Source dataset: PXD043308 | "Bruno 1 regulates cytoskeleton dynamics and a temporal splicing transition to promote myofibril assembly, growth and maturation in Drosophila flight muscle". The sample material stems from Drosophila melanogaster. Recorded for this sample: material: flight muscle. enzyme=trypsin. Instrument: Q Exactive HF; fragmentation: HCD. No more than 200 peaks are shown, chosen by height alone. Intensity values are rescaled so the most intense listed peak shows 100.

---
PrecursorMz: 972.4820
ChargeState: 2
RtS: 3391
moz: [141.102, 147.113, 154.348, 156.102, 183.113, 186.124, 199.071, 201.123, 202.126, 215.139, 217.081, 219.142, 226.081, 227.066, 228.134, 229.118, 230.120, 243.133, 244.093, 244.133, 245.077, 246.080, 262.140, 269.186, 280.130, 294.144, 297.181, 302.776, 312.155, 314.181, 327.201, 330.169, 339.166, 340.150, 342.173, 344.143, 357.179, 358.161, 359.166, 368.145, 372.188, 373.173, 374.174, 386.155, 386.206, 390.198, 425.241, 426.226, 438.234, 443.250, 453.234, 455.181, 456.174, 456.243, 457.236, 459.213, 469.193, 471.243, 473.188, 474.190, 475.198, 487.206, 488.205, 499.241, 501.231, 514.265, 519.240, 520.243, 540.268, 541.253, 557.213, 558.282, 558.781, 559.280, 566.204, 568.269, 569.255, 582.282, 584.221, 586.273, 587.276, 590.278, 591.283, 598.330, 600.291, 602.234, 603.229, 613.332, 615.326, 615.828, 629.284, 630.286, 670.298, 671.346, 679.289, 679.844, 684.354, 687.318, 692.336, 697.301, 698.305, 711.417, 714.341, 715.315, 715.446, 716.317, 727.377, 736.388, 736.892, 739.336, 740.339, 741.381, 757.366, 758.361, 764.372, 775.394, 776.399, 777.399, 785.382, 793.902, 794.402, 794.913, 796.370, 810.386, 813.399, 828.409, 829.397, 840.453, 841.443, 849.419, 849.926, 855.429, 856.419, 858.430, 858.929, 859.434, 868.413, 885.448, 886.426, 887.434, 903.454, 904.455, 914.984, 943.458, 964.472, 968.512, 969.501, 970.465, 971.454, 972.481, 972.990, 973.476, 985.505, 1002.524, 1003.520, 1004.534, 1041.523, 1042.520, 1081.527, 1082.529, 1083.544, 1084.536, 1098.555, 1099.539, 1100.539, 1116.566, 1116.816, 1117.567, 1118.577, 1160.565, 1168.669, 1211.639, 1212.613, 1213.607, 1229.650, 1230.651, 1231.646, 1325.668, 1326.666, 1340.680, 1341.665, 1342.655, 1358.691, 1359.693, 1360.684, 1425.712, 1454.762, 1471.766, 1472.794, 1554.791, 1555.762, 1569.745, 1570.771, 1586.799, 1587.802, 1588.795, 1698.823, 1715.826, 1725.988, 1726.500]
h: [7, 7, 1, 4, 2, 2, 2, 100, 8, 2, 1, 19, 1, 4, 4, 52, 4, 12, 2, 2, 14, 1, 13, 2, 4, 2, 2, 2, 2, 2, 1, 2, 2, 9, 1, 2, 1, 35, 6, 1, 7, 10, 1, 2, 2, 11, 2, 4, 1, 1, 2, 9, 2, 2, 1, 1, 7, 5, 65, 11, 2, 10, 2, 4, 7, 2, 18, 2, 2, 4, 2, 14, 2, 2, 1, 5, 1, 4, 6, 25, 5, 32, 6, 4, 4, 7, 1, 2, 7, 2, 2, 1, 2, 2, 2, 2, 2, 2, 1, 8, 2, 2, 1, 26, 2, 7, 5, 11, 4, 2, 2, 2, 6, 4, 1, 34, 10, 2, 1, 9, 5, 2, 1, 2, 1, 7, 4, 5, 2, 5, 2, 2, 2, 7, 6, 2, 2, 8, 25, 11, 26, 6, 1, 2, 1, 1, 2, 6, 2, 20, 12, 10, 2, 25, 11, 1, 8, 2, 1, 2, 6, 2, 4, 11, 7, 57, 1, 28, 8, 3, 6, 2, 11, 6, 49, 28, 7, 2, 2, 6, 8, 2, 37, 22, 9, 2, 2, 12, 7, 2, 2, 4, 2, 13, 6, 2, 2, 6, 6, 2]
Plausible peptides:
1) DIEDLELNVQK[Carbamidomethyl]AEQDK 90%
Modifications: carbamidomethylation on K11 | Chemical formula: C81H134N22O33 | Mass error: +0.6 ppm | Bonds covered: 14 of 15 | Stretches of unproven order: D1-I2
Fragment assignments: 147.11 y1, 201.12 a2, 202.13 a2 M+1, 215.14 int. IE-28, 217.08 int. ED-28, 227.07 int. ED-18, 228.13 int. LN, 229.12 b2, 230.12 b2 M+1, 243.13 int. IE, 244.09 int. QD, 245.08 int. ED, 246.08 int. ED M+1, 262.14 y2, 314.18 int. QK[Carbamidomethyl], 327.20 int. LNV, 330.17 a3, 339.17 int. ELN-18, 340.15 b3-18, 357.18 int. ELN, 358.16 b3, 359.17 b3 M+1, 372.19 y3-18, 373.17 y3-17, 374.17 y3-17 M+1, 386.21 int. K[Carbamidomethyl]AE, 390.20 y3, 455.18 b4-18, 456.24 int. ELNV, 471.24 int. IEDL, 473.19 b4, 474.19 b4 M+1, 475.20 b4 M+2, 487.21 int. EDLE, 488.21 int. EDLE M+1, 501.23 y4-18, 514.27 int. QK[Carbamidomethyl]AE, 519.24 y4, 520.24 y4 M+1, 586.27 b5, 587.28 b5 M+1, 590.28 y5, 591.28 y5 M+1, 615.33 y10^2+, 615.83 y10^2+ M+1, 679.84 y11^2+, 687.32 a6, 697.30 b6-18, 698.31 b6-18 M+1, 715.32 b6, 716.32 b6 M+1, 736.39 y12^2+, 736.89 y12^2+ M+1, 775.39 y6, 776.40 y6 M+1, 777.40 y6 M+2, 785.38 y13-17^2+, 793.90 y13^2+, 794.40 y13^2+ M+1, 810.39 b7-18, 849.42 y14-18^2+, 849.93 y14-18^2+ M+1, 858.43 y14^2+, 858.93 y14^2+ M+1, 859.43 y14^2+ M+2, 885.45 y7-18, 886.43 y7-17, 887.43 y7-17 M+1, 903.45 y7, 904.46 y7 M+1, 972.48 prec^2+, 972.99 prec^2+ M+1, 985.51 y8-17, 1002.52 y8, 1003.52 y8 M+1, 1098.56 y9-18, 1099.54 y9-17, 1100.54 y9-17 M+1, 1116.57 y9, 1117.57 y9 M+1, 1118.58 y9 M+2, 1211.64 y10-18, 1212.61 y10-17, 1213.61 y10-17 M+1, 1229.65 y10, 1230.65 y10 M+1, 1231.65 y10 M+2, 1340.68 y11-18, 1341.67 y11-17, 1358.69 y11, 1359.69 y11 M+1, 1425.71 b12, 1454.76 y12-17, 1471.77 y12, 1586.80 y13, 1587.80 y13 M+1, 1588.80 y13 M+2, 1698.82 y14-17, 1715.83 y14